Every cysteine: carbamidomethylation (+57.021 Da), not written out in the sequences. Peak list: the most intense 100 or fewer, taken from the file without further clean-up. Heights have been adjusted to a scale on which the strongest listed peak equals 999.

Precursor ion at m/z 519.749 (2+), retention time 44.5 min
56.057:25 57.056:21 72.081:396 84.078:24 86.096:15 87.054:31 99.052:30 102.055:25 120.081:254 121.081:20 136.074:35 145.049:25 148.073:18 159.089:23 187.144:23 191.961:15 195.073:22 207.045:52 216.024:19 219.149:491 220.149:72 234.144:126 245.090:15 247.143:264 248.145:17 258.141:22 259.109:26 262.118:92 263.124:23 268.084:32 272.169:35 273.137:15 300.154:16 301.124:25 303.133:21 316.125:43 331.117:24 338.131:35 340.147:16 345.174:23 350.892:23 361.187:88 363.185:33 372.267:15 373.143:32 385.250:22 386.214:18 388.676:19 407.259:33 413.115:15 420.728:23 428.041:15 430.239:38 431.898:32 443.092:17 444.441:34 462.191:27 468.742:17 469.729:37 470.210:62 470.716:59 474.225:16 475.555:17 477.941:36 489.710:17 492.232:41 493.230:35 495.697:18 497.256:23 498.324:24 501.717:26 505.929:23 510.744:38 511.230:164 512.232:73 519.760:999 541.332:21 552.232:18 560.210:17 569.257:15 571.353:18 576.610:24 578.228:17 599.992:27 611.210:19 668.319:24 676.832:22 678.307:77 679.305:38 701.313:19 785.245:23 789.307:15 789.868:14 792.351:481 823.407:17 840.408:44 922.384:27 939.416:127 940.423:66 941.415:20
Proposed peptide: VFNWEESK (99%)
Modified residues: none
Formula: C48H67N11O15
Explained intensity: 53%
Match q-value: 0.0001
From protein: 4Fe-4S dicluster domain-containing protein (hmoA, I3R6N9)
Protein positions: 119-126
Protein's organism: Haloferax mediterranei
Precursor neutral mass: 1037.483 Da
Stretches of unproven order: S7-K8
Interpreted peaks:
ion	m/z
y2	234.144
y3	363.185
y4	492.232
y5	678.307
y6	792.351
y7	939.416
y7 2+	470.210
b2	247.143
b3	361.187
y3-H2O	345.174
y7-NH3	922.384
a2	219.149
precursor-H2O 2+	510.744
precursor-NH3 2+	511.230
int. FN	262.118
int. WE	316.125
immonium V	72.081
immonium N	87.054
immonium E	102.055
immonium F	120.081
immonium W	159.089
b2 iso1	248.145
int. FN iso1	263.124
y7 2+ iso1	470.716
y5 iso1	679.305
y7 iso1	940.423

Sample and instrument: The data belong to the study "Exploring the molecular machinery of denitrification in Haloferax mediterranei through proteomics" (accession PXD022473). Organism(s): Haloferax mediterranei ATCC 33500. Experimental condition: strain: R-4 (ATCC 33500); material: membrane fraction (detergent micelles); genotype: wild type; treatment: anaerobic with 50 mM nitrate (denitrifying); time: 6 days anaerobic incubation; medium: 20% salt water with 0.5% yeast extract; extract: Triton X-100 solubilised membrane proteins; method: reversed-phase peptide LC, positive ESI QTOF, Auto MS/MS. Proteins were subjected to digestion with trypsin. Fragmentation mode: CID.